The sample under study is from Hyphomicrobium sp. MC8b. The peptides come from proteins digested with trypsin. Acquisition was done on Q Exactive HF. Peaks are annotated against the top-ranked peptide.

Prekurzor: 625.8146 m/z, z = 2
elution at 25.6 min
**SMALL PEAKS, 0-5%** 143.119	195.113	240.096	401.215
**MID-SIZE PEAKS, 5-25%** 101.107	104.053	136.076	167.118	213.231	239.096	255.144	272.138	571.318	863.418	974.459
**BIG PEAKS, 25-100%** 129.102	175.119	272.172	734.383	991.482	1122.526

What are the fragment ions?
101.11 a1+; 104.05 imm. M; 136.08 imm. Y; 175.12 y1+; 255.14 y2-NH3+; 272.17 y2+; 401.22 y3+; 571.32 y5+; 734.38 y6+; 863.42 y7+; 974.46 y8-NH3+; 991.48 y8+; 1122.53 y9+

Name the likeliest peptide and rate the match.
{"KMQEYGLEPR": 0.99}

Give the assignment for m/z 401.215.
m/z 401.215 is due to y3+, that is, the last 3 residues (EPR), charge 1+.